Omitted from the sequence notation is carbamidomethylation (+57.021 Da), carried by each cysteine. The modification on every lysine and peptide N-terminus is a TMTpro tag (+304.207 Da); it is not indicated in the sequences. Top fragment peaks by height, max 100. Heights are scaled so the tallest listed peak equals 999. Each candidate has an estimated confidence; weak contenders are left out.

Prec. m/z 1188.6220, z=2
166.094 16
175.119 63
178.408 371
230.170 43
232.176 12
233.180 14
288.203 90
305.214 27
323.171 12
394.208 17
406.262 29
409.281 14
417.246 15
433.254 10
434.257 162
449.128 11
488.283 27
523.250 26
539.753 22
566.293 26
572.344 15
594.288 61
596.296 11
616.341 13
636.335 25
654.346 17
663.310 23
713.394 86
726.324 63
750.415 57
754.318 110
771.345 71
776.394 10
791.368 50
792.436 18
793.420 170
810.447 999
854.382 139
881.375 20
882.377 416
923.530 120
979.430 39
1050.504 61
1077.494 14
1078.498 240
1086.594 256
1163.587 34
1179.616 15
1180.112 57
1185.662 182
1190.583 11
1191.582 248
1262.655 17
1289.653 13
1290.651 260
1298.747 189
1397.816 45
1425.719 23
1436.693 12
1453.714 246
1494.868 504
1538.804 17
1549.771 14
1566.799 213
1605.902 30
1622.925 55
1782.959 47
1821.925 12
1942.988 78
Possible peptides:
  ECCQPVLVYIPPQAELR [very high]
Modifications: only the fixed ones
Elemental formula: C99[13C]7H171N25[15N]2O30S2
Monoisotopic mass: 2375.2302 Da
Cleavages seen: 16 of 16
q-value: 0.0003
Source protein: Acetyl-CoA carboxylase 1 (ACACA, Q13085)
Fragment assignments:
y1+ 175.12
y2+ 288.20
y3+ 417.25
y4+ 488.28
y5+ 616.34
y6+ 713.39
y7+ 810.45
y8+ 923.53
y9+ 1086.59
y10+ 1185.66
y11+ 1298.75
y12+ 1397.82
y13+ 1494.87
y14+ 1622.93
y15+ 1782.96
y16+ 1942.99
b1+ 434.26
b2+ 594.29
b3+ 754.32
b4+ 882.38
b5+ 979.43
b6+ 1078.50
b7+ 1191.58
b8+ 1290.65
b9+ 1453.71
b10+ 1566.80
y7-H2O+ 792.44
y7-NH3+ 793.42
y14-NH3+ 1605.90
b9-NH3+ 1436.69
b10-NH3+ 1549.77
a1+ 406.26
a2+ 566.29
a3+ 726.32
a4+ 854.38
a6+ 1050.50
a7+ 1163.59
a8+ 1262.66
a9+ 1425.72
a10+ 1538.80
precursor-H2O++ 1179.62
precursor-NH3++ 1180.11
internal-PPQ 323.17
internal-PPQA 394.21
internal-PVLV 409.28
internal-CCQ 449.13
internal-PPQAE 523.25
internal-PVLVY 572.34
internal-PPQAEL 636.34
whole tag 305.21

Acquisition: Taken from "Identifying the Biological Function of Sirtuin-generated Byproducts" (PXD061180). The biological source of the sample is Homo sapiens. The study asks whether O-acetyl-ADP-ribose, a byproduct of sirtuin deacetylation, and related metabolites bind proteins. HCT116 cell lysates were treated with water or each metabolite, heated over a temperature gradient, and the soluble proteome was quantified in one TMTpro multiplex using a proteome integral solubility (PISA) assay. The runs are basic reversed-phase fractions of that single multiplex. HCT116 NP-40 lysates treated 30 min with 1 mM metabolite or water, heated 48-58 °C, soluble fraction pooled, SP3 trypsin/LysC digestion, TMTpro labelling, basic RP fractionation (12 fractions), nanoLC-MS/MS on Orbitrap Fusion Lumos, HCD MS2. Sample details: strain: HCT116; material: cell lysate; extract: soluble fraction after 48-58 °C heat gradient; multiplexed treatments: water control, O-acetyl-ADP-ribose, ADP-ribose, nicotinamide, NAD, AMP (1 mM each). Digestion: trypsin. Measured on Orbitrap Fusion Lumos (HCD).